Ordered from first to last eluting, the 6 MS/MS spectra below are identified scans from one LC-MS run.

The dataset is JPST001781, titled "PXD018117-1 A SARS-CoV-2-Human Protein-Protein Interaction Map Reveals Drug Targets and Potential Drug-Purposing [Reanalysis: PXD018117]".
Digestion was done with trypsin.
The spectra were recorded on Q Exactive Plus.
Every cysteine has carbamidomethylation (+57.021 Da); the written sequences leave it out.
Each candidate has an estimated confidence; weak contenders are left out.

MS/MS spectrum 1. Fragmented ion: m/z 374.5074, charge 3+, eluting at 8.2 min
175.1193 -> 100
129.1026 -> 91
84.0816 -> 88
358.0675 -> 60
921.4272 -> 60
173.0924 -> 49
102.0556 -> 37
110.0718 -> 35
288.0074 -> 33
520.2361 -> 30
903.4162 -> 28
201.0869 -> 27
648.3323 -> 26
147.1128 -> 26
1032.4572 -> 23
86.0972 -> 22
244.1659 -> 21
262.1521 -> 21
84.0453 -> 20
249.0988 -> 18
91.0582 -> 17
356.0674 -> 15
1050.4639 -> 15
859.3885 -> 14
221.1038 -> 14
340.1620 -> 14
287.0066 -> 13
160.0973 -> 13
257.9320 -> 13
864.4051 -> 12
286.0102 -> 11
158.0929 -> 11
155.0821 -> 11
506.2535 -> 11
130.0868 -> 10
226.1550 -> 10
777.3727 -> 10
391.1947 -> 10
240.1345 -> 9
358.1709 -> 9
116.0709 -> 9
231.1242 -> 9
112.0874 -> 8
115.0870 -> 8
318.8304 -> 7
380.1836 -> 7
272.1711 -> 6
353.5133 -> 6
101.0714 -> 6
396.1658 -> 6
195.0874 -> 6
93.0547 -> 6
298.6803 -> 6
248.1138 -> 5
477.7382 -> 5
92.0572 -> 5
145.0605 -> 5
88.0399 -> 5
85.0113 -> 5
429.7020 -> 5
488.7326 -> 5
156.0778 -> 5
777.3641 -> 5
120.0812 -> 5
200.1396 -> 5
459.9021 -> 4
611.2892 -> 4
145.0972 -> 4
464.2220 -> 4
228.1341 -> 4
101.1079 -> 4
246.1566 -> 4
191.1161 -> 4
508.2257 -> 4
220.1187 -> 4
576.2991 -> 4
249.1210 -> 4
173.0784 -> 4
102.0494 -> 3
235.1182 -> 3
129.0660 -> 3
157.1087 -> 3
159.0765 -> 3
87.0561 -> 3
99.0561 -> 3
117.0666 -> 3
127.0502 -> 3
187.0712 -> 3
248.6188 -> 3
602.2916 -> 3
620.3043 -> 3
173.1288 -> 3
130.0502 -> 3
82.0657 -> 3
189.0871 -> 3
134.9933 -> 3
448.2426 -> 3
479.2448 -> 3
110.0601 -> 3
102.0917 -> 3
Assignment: AEGSEKEESR
P(correct): 0.99
Other contenders: none found
Bonds covered: 9 of 9
Peaks accounted for:
84.0453  Imm-E-H2O
84.0816  Imm-K-NH3
101.1079  Imm-K
102.0556  Imm-E
112.0874  Imm-R-NH3
157.1087  y1-H2O
158.0929  y1-NH3
173.0924  a2
175.1193  y1
201.0869  b2
262.1521  y2
380.1836  y6-H2O++
391.1947  y3
520.2361  y4
648.3323  y5
777.3727  y6
864.4051  y7
903.4162  y8-H2O
921.4272  y8
1032.4572  y9-H2O
1050.4639  y9

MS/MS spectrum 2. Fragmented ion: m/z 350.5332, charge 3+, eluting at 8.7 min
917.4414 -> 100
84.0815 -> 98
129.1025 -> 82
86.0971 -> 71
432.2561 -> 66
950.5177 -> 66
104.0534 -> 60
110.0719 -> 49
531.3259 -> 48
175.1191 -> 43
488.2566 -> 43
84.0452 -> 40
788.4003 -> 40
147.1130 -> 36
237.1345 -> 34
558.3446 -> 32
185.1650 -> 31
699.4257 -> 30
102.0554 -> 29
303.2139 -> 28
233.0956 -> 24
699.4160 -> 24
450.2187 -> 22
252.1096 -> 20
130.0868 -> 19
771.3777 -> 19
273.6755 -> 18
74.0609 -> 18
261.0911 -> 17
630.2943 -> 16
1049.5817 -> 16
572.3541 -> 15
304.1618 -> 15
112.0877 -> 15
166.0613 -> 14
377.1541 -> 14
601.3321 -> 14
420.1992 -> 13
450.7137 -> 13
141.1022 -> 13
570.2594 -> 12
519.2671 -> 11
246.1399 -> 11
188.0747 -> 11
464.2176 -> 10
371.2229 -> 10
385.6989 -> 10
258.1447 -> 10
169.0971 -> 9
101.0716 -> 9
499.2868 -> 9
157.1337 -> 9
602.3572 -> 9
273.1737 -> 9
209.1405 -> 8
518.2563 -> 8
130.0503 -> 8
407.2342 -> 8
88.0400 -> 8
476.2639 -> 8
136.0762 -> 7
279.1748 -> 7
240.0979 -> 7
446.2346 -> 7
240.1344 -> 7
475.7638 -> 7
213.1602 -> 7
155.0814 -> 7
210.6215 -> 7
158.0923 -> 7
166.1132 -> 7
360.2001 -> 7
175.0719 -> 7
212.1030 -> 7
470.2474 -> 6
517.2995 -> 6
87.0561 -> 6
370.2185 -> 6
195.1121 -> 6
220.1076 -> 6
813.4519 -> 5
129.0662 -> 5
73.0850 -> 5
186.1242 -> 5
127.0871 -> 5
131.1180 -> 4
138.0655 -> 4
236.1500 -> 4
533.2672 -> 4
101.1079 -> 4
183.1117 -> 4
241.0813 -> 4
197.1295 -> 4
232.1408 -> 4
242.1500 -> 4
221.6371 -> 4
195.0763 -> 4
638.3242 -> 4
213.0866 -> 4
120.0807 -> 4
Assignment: VHNPAVEKR
P(correct): 0.99
Other contenders: none found
Bonds covered: 8 of 8
Peaks accounted for:
84.0452  Imm-E-H2O
84.0815  Imm-K-NH3
87.0561  Imm-N
101.1079  Imm-K
102.0554  Imm-E
110.0719  Imm-H
112.0877  Imm-R-NH3
158.0923  y1-NH3
175.1191  y1
209.1405  a2
237.1345  b2
303.2139  y2
407.2342  y7++
420.1992  int(HNPA)
432.2561  y3
475.7638  y8++
476.2639  y8++ M+1
519.2671  b5
531.3259  y4
602.3572  y5
699.4160  y6
813.4519  y7
950.5177  y8
1049.5817  precursor

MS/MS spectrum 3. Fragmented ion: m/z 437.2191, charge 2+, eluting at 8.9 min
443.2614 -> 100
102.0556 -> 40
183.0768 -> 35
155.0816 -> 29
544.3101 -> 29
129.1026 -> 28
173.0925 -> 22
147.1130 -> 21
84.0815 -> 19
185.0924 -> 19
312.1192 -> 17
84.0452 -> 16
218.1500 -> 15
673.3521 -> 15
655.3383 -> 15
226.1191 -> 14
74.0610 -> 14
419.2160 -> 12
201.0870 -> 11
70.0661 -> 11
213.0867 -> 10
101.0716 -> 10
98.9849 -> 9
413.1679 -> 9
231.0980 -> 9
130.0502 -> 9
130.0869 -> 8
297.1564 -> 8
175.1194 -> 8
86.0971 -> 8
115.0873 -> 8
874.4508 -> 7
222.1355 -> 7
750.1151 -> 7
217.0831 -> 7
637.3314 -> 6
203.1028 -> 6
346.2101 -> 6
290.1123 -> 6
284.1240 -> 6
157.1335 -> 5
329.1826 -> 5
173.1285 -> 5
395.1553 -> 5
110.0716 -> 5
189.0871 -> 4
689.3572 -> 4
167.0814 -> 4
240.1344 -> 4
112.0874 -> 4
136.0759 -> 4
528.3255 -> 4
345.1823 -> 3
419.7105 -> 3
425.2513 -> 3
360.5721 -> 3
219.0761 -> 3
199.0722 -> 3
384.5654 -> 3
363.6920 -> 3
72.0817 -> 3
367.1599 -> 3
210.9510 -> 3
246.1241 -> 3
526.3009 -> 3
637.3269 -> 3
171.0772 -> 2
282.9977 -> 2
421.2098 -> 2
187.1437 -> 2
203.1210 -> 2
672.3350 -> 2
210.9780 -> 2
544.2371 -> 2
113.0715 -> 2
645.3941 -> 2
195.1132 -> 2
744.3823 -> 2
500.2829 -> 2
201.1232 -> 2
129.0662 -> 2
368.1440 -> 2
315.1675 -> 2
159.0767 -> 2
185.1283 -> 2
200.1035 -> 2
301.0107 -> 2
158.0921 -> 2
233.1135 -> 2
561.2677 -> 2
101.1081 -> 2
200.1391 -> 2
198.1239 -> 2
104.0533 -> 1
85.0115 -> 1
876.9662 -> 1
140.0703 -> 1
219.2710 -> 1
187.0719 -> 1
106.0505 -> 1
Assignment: EAETPQAK
P(correct): 0.99
Other contenders: none found
Bonds covered: 7 of 7
Peaks accounted for:
70.0661  Imm-P
74.0610  Imm-T
84.0452  Imm-E-H2O
84.0815  Imm-K-NH3
101.0716  Imm-Q
101.1081  Imm-K
102.0556  a1
129.1026  y1-H2O
130.0869  y1-NH3
147.1130  y1
173.0925  a2
183.0768  b2-H2O
198.1239  int(PQ-CO)
200.1035  int(QA)
200.1391  y2-H2O
201.0870  b2
201.1232  y2-NH3
203.1028  int(ET-CO)
213.0867  int(ET-H2O)
218.1500  y2
222.1355  y4++
226.1191  int(PQ)
231.0980  int(ET)
297.1564  int(PQA)
312.1192  b3-H2O
329.1826  y3-NH3
346.2101  y3
363.6920  y7-H2O++
413.1679  b4-H2O
425.2513  y4-H2O
443.2614  y4
526.3009  y5-H2O
544.3101  y5
655.3383  y6-H2O
673.3521  y6
744.3823  y7

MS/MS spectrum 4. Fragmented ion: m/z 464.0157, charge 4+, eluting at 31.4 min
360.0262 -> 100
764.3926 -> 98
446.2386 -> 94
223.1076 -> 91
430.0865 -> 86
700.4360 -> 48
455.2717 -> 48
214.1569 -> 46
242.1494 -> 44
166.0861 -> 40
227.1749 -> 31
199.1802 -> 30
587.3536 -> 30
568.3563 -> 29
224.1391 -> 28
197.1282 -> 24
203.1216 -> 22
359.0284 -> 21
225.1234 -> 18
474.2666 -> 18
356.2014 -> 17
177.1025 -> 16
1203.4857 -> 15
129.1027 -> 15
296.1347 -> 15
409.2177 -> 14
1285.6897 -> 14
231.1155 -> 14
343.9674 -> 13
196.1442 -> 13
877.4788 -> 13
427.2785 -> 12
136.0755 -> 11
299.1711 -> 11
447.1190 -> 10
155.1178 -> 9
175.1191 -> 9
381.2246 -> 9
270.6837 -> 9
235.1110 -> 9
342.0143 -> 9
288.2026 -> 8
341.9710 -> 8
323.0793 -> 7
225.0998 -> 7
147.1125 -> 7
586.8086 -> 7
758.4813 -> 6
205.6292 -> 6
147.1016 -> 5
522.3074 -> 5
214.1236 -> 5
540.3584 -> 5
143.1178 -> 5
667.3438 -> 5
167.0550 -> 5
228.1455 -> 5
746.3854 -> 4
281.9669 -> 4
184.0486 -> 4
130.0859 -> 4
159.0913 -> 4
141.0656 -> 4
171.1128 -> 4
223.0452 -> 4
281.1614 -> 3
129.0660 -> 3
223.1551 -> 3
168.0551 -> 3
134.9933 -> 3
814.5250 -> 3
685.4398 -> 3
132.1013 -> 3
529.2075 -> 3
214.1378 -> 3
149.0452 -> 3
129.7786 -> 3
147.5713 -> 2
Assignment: ARQVLIASHLPSYELR
P(correct): 0.99
Other contenders: none found
Bonds covered: 10 of 15
Peaks accounted for:
136.0755  Imm-Y
175.1191  y1
228.1455  b2
288.2026  y2
356.2014  b3
427.2785  a4
455.2717  b4
540.3584  a5
568.3563  b5
586.8086  y10++
667.3438  y5
746.3854  y6-H2O
764.3926  y6
877.4788  y7
1285.6897  y11

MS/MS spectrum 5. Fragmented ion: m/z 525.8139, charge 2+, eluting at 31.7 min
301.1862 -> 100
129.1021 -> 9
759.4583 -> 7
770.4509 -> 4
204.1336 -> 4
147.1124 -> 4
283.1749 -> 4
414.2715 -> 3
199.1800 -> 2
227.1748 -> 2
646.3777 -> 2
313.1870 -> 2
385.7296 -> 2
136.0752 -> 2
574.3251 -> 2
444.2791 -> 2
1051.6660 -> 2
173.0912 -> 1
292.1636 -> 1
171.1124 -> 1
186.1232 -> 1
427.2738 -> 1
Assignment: YKITDIIGK
P(correct): 0.90
Other contenders: none found
Bonds covered: 5 of 8
Peaks accounted for:
129.1021  y1-H2O
136.0752  Imm-Y
147.1124  y1
186.1232  y2-H2O
204.1336  y2
292.1636  b2
444.2791  y8++
646.3777  y6
759.4583  y7

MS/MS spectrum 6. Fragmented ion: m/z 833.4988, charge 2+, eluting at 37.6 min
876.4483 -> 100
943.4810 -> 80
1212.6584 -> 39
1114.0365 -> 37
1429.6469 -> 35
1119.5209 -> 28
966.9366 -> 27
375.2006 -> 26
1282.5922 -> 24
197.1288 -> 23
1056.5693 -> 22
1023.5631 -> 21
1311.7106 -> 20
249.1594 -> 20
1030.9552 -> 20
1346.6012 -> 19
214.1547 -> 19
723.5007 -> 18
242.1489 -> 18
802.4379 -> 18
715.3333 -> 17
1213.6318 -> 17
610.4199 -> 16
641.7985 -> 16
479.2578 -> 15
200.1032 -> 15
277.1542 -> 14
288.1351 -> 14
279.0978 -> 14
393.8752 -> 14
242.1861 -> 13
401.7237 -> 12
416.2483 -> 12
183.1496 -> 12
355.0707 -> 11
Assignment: IKLVGVIPEDQSVLR
P(correct): 0.90
Other contenders: none found
Bonds covered: 5 of 14
Peaks accounted for:
242.1861  b2
610.4199  b6
723.5007  b7
943.4810  y8
1056.5693  y9
1212.6584  y11
1311.7106  y12